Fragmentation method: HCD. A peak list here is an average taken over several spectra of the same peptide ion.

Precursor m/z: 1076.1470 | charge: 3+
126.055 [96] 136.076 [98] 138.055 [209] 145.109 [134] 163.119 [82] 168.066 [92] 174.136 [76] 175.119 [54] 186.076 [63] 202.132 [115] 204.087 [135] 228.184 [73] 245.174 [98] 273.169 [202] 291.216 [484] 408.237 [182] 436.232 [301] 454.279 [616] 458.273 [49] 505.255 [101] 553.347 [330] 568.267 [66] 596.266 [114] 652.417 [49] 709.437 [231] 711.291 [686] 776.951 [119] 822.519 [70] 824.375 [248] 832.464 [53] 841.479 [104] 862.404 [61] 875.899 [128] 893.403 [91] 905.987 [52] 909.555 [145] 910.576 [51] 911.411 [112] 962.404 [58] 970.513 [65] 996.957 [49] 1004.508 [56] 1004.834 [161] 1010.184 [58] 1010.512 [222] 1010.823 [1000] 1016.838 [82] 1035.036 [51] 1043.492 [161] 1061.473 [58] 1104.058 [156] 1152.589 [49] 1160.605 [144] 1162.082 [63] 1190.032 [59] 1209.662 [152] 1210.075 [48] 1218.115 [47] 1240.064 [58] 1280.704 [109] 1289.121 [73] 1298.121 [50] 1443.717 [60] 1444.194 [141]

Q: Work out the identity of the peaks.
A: 136.076 [Y immonium], 145.109 [intact tag], 174.136 [a1+], 202.132 [b1+], 245.174 [a2+], 273.169 [b2+], 291.216 [y1+], 408.237 [a3+], 436.232 [b3+], 454.279 [y2+], 553.347 [y3+], 568.267 [a4+], 596.266 [b4+], 652.417 [y4+], 709.437 [y5+], 711.291 [b5+], 776.951 [y12++], 822.519 [y6+], 824.375 [b6+], 832.464 [y13-H2O++], 841.479 [y13++], 893.403 [b7-H3PO4+], 905.987 [y14++], 909.555 [y7+], 970.513 [y15++], 1035.036 [y16++], 1043.492 [parent-H3PO4+++], 1209.662 [y10+], 1280.704 [y11+]

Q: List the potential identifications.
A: [+144.1021]-GAYC[+57.0215]DLS[+79.9663]S[+79.9663]EEEEK[+144.1021]AGNESLGVVYK[+144.1021]
Certainty: almost certain, 99%
Not ruled out: none

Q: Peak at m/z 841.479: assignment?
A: m/z 841.479: y13++, the last 13 residues (EKAGNESLGVVYK), charge 2+.

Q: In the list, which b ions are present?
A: b1, b2, b3, b4, b5 and b6.

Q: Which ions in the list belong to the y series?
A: y1, y2, y3, y4, y5, y6, y7, y10, y11, y12, y13, y14, y15 and y16.